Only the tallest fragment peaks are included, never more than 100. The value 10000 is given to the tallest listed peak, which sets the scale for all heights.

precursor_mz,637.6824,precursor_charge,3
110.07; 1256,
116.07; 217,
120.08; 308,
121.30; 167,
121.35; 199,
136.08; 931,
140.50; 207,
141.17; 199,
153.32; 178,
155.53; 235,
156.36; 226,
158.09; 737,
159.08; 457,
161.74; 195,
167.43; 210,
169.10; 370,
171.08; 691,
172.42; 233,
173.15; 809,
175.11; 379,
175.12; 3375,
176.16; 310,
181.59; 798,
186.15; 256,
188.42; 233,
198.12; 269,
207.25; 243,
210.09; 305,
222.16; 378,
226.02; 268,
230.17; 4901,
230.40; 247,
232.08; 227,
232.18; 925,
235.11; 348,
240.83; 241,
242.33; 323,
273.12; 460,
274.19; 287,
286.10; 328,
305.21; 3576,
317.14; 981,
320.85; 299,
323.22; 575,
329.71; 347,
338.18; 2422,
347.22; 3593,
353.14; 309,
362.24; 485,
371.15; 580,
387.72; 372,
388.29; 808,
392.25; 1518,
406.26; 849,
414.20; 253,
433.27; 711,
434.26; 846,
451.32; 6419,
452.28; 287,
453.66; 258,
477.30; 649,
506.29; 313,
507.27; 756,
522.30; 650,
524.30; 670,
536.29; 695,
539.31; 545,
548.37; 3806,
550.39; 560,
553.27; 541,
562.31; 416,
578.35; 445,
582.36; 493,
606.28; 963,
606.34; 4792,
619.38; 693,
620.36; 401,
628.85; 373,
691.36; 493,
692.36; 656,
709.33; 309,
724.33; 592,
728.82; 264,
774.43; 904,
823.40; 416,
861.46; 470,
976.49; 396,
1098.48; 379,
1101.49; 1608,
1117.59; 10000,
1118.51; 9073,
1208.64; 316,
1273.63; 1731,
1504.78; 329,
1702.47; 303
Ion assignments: 451.32 = y1, 548.37 = y2, 1208.64 = y9, 406.26 = b1, 477.30 = b2, 606.34 = b3, 774.43 = b5, 861.46 = b6, 976.49 = b7, 578.35 = a3, 371.15 = int(PASD), 305.21 = whole tag
Top candidate: (tmtpro)-TAEPASDTSAQPK(tmtpro)
How sure: 0.99
Competing matches: nothing close
Chemical formula: C69[13C]14H137N17[15N]4O29
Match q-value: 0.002
Species: Mus musculus
Observed mass: 1910.025 Da
Order taken from the database: T8-Q11

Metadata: Organism: Mus musculus. Sample conditions: material: chondrocytes; extract: total protein (unenriched); fraction: 07. The enzyme used for digestion was trypsin. The mass spectrometer was Orbitrap Fusion Lumos.